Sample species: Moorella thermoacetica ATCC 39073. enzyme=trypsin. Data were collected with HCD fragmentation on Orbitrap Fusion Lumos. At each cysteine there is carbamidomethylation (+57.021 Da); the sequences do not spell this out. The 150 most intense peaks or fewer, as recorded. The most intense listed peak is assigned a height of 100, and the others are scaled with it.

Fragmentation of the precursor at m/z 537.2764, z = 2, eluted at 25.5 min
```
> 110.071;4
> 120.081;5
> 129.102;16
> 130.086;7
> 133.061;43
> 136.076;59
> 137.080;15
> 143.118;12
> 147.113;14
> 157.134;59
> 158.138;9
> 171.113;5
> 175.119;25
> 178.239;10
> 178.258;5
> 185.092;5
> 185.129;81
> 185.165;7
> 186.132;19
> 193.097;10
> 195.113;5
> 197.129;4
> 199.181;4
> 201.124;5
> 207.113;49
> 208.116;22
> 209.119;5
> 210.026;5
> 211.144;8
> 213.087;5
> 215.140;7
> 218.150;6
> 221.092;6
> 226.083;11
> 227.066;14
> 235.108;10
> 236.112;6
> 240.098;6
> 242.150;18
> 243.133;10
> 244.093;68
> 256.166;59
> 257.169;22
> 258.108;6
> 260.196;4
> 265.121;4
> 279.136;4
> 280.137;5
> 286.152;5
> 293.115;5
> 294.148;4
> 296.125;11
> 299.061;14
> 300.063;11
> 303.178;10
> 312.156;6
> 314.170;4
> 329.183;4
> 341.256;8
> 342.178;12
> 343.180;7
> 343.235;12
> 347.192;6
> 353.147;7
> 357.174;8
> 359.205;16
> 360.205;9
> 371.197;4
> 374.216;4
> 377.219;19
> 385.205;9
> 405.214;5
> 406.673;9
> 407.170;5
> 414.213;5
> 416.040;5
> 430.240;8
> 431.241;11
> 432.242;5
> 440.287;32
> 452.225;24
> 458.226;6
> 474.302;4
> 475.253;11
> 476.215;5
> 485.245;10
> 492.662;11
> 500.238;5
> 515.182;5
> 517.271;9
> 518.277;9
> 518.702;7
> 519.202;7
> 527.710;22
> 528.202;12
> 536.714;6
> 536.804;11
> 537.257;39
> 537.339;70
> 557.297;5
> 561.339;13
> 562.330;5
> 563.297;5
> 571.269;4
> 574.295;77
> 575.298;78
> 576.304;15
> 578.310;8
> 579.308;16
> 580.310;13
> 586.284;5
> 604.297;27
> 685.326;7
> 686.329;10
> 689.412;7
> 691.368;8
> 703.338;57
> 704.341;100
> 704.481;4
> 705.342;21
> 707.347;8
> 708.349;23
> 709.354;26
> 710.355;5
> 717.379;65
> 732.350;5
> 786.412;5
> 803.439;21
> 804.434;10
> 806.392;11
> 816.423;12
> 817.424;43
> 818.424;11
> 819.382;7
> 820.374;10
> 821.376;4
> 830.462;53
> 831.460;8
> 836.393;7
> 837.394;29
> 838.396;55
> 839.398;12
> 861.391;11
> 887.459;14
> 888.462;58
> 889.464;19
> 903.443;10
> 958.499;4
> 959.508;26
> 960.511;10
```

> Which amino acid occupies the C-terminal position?
Lysine, i.e. K.

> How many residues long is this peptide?
It has 9 residues.

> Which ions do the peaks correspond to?
m/z 244.093: b2
m/z 717.379: y6
m/z 838.396: b7-H2O
m/z 830.462: y7
m/z 604.297: y5
m/z 709.354: b6-H2O
m/z 129.102: y1-H2O
m/z 147.113: y1
m/z 227.066: b2-NH3
m/z 839.398: b7-H2O+i
m/z 226.083: b2-H2O
m/z 475.253: y4
m/z 831.460: y7+i
m/z 357.174: b3
m/z 130.086: y1-NH3
m/z 218.150: y2
m/z 347.192: y3
m/z 458.226: y4-NH3
m/z 586.284: y5-H2O
m/z 710.355: b6-H2O+i
m/z 201.124: y2-NH3
m/z 329.183: a3

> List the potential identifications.
* DQILEQEAK (near certain, 99%)
Another precursor seems to contribute: LAALEGSAPSR (2+), giving y1 175.119, b2 185.129, b3 256.166, y3 359.205, y4 430.240, y5 517.271, y6 574.295, y7 703.338, y8 816.423, y9 887.459, y10 958.499